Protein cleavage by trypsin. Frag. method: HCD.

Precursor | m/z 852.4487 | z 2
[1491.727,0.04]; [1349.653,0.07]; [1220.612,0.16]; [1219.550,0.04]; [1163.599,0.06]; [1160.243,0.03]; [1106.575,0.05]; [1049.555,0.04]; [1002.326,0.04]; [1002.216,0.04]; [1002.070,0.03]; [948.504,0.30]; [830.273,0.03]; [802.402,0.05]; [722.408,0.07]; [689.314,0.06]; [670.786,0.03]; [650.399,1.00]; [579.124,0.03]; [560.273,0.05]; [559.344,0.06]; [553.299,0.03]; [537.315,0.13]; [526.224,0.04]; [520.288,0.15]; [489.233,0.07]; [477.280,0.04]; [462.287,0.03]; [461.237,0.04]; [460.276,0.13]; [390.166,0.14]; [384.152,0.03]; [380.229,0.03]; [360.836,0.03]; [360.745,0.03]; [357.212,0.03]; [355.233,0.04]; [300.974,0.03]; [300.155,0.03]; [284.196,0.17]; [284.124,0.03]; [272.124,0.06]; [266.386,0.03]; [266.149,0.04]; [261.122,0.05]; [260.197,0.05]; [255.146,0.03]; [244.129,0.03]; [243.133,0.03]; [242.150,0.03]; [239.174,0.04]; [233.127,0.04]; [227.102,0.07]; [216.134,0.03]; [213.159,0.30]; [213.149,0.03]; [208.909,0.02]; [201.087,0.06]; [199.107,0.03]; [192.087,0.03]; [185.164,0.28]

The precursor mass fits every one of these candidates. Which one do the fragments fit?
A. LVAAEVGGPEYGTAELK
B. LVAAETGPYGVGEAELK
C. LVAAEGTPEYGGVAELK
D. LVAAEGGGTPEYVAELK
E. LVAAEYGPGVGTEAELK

Option D: LVAAEGGGTPEYVAELK. Matched b and y ion counts: 8 for A, 8 for B, 10 for C, 14 for D and 8 for E.

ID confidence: 99%
Matched peaks:
m/z 260.20: y2
m/z 460.28: y4
m/z 559.34: y5
m/z 722.41: y6
m/z 948.50: y8
m/z 1049.56: y9
m/z 1106.58: y10
m/z 1163.60: y11
m/z 1220.61: y12
m/z 1349.65: y13
m/z 1491.73: y15
m/z 213.16: b2
m/z 284.20: b3
m/z 355.23: b4
m/z 185.16: a2
m/z 242.15: int(VAA)
m/z 272.12: int(AAE)
m/z 300.16: int(VAE)
m/z 390.17: int(PEY)
m/z 489.23: int(PEYV)
m/z 560.27: int(PEYVA)
m/z 689.31: int(PEYVAE)